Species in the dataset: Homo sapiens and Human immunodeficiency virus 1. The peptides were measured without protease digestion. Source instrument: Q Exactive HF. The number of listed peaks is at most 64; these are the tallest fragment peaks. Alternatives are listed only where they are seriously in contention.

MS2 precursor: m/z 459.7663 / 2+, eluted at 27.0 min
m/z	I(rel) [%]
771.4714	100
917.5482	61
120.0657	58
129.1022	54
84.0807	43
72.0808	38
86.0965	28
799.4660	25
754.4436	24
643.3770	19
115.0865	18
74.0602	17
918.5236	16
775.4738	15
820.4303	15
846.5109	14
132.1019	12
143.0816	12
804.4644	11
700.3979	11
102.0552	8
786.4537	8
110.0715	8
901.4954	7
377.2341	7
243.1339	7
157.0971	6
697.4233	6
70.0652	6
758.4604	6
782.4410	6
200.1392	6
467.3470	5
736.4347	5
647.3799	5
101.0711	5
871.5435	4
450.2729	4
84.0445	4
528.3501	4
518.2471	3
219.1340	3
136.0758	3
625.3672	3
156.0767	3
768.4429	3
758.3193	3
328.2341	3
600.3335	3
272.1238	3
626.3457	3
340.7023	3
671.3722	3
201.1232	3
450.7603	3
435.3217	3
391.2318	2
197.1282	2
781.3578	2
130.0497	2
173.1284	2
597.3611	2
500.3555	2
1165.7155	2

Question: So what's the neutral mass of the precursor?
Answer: Using (m/z − 1.00728) × 2, the mass is 917.518 Da.

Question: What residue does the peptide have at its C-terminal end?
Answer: Residue: threonine (T).

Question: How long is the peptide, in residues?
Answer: Length: 9 residues.

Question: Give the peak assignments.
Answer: 120.0657: y1 +T, 219.1340: y2 +V, 200.1392: b2 +KA, 328.2341: b3 +K, 528.3501: b5 +SL, 643.3770: b6 +D, 700.3979: b7 +G, 799.4660: b8 +V, 102.0552: y1-H2O, 201.1232: y2-H2O, 625.3672: b6-H2O, 626.3457: b6-NH3, 782.4410: b8-NH3, 391.2318: b8-H2O^2+, 500.3555: a5, 771.4714: a8, 450.7603: p-H2O^2+, 918.5236: p, 272.1238: int(DGV), 72.0808: immonium V, 74.0602: immonium T, 84.0807: immonium K-NH3, 86.0965: immonium L/I

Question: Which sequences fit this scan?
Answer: KAKSLDGVT
Confidence: 99%
Other candidates: n/a

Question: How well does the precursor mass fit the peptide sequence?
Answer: Compared with the calculated m/z (459.7664), the error amounts to -0.2 ppm.

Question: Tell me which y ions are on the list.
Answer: y1 and y2.

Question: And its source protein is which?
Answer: 7-dehydrocholesterol reductase (DHCR7, Q9UBM7, Homo sapiens), residues 11 to 19.

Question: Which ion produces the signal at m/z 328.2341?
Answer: m/z 328.2341 is labelled b3, which refers to the first 3 residues (KAK), charge 1+.